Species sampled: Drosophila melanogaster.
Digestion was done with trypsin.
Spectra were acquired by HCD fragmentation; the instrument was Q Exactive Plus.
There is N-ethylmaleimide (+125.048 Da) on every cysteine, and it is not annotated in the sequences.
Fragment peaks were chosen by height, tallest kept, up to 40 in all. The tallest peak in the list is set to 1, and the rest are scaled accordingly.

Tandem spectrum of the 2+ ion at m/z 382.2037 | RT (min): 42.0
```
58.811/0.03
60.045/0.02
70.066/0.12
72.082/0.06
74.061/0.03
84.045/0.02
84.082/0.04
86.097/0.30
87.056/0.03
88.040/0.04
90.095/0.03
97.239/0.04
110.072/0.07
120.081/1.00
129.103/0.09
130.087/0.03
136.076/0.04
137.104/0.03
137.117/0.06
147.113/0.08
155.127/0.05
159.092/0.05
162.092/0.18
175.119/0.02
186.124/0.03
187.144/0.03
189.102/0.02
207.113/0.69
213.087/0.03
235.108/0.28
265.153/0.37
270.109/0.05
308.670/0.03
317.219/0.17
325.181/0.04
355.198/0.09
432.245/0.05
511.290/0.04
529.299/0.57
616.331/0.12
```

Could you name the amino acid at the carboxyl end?
The residue is lysine (K).

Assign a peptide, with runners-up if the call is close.
* FSPDGLK, 98%

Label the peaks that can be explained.
S immonium at 60.045 | P immonium at 70.066 | K-NH3 immonium at 84.082 | L/I immonium at 86.097 | D immonium at 88.040 | F immonium at 120.081 | y1-H2O at 129.103 | y1-NH3 at 130.087 | y1 at 147.113 | a2 at 207.113 | internal PD at 213.087 | b2 at 235.108 | y5++ at 265.153 | internal PDG at 270.109 | y6++ at 308.670 | y3 at 317.219 | y4 at 432.245 | y5-H2O at 511.290 | y5 at 529.299 | y6 at 616.331